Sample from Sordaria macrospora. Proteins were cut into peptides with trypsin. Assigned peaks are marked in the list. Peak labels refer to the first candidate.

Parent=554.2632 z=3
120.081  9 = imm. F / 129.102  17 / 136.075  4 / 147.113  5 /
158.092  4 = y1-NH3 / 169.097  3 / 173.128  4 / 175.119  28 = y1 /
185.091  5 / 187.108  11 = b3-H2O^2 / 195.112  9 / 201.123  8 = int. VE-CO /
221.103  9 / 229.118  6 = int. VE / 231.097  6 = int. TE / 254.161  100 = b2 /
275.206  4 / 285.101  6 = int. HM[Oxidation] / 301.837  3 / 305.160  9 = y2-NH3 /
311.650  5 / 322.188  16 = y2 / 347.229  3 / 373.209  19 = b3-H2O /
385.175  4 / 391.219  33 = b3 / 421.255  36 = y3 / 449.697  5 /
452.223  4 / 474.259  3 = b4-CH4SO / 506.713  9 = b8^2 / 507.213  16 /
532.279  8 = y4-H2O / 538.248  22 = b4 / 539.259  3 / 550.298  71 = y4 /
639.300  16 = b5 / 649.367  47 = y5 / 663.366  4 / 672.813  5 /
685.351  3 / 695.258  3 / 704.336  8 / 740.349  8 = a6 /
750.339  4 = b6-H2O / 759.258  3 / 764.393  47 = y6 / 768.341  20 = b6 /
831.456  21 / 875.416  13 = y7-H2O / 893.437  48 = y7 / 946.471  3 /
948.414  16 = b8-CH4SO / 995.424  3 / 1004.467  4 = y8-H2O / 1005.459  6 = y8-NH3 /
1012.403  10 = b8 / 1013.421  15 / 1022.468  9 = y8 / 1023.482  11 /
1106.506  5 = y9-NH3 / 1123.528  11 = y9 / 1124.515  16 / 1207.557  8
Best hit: RPHM[Oxidation]TEEDVEVFR (very strong)
Molecular formula: C70H109N21O24S | Monoisotopic mass: 1659.7675 Da | Mass error: +0.2 ppm | Explained intensity: 77% | Bonds covered: 11 of 12 | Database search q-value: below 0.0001 | Order taken from the database: R1-P2